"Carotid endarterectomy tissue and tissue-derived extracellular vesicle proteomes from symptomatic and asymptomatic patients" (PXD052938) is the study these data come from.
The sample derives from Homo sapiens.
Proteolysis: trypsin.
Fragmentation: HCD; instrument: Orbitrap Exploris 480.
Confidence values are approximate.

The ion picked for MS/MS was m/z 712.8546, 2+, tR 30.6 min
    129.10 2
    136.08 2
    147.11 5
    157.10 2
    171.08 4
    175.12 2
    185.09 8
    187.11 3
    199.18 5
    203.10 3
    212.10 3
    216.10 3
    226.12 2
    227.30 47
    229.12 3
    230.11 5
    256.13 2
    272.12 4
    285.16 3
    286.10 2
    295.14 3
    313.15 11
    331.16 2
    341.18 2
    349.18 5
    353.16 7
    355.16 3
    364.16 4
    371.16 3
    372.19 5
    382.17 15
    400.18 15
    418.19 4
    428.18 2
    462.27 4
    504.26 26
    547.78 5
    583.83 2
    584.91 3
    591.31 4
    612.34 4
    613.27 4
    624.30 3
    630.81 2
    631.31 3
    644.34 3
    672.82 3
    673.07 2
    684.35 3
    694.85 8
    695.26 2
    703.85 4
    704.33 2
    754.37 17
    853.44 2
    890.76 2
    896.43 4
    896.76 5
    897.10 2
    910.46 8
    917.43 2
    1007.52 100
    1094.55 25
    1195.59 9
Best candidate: GATTSPGVYELSSR - confident, 99%
Theoretical neutral mass: 1423.6943 Da
Error: +0.2 ppm
Cleavages seen: 11 of 13
Protein: IgGFc-binding protein (FCGBP, Q9Y6R7)
Peak identities:
  175.12 y1
  349.18 y3
  462.27 y4
  591.31 y5
  754.37 y6
  853.44 y7
  910.46 y8
  1007.52 y9
  504.26 y9(2+)
  1094.55 y10
  547.78 y10(2+)
  1195.59 y11
  684.35 y13(2+)
  230.11 b3
  331.16 b4
  418.19 b5
  212.10 b3-H2O
  313.15 b4-H2O
  400.18 b5-H2O
  703.85 parent-H2O(2+)
  129.10 int(GV-CO)
  157.10 int(GV)
  185.09 int(SP)
  203.10 int(TT)
  341.18 int(SPGV)
  136.08 imm(Y)